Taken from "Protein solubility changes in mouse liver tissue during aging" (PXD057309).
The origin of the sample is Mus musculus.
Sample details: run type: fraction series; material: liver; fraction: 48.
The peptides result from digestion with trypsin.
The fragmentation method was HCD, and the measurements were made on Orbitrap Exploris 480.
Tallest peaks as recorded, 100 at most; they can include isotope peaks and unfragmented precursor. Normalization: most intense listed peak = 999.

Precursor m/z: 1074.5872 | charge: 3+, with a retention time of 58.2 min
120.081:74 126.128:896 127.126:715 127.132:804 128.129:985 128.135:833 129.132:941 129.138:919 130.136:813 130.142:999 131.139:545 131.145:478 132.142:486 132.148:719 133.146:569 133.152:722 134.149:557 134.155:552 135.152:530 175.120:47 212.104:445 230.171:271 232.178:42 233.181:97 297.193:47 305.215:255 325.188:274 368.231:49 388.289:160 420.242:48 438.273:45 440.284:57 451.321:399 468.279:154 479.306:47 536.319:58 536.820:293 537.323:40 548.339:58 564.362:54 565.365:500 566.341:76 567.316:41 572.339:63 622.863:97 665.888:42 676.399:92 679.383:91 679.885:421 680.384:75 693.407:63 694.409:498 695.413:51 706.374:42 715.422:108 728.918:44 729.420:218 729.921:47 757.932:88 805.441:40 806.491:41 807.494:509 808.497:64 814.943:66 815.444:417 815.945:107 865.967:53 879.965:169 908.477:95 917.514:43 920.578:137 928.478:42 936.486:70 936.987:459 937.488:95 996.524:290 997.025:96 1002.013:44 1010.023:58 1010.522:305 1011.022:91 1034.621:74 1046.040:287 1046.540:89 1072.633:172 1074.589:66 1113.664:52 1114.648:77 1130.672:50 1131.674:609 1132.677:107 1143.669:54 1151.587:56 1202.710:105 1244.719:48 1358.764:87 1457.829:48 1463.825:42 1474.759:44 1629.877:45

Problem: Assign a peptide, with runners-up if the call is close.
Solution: (tmtpro)-YGK(tmtpro)DATNVGDEGGFAPNILENK(tmtpro)
Match probability: 0.99

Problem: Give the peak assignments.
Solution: 130.14 [reporter ion] | 128.13 [reporter ion] | 129.13 [reporter ion] | 129.14 [reporter ion] | 126.13 [reporter ion] | 128.14 [reporter ion] | 130.14 [reporter ion] | 127.13 [reporter ion] | 133.15 [reporter ion] | 132.15 [reporter ion] | 127.13 [reporter ion] | 1131.67 [y7] | 133.15 [reporter ion] | 134.15 [reporter ion] | 134.16 [reporter ion] | 131.14 [reporter ion] | 135.15 [reporter ion] | 807.49 [y4] | 565.37 [y2] | 694.41 [y3] | 132.14 [reporter ion] | 131.15 [reporter ion] | 936.99 [b13++] | 212.10 [int PN] | 679.89 [b7++] | 815.44 [b10++] | 451.32 [y1] | 1010.52 [b14++] | 536.82 [b4++] | 1046.04 [b15++] | 325.19 [int PNI] | 305.22 [tag ion] | 729.42 [b8++] | 1072.63 [b4] | 879.97 [b11++] | 468.28 [b1] | 920.58 [y5] | 815.95 [b10++ iso1] | 1132.68 [y7 iso1] | 1202.71 [y8] | 622.86 [b6++] | 937.49 [b13++ iso1] | 908.48 [b12++] | 676.40 [y3-H2O] | 1011.02 [b14++ iso1] | 1046.54 [b15++ iso1] | 757.93 [b9++] | 1358.76 [b7] | 1114.65 [y7-NH3] | 566.34 [y7++] | 680.38 [b7++ iso1] | 1034.62 [y6] | 120.08 [immonium F] | 1074.59 [parent+++] | 808.50 [y4 iso1] | 572.34 [b5++] | 548.34 [y2-NH3] | 440.28 [a1] | 1151.59 [b17++] | 1143.67 [b5] | 1113.66 [y7-H2O] | 695.41 [y3 iso1] | 1457.83 [b8] | 1244.72 [b6] | 729.92 [b8++ iso1] | 479.31 [b3++] | 1629.88 [b10] | 438.27 [int PNIL] | 1002.01 [b14-NH3++] | 928.48 [b13-NH3++] | 1463.83 [y11] | 567.32 [int PNILE] | 537.32 [b4++ iso1]

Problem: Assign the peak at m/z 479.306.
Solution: m/z: 479.306 | Ion: b3++ | Description: the first 3 residues (YGK), charge 2+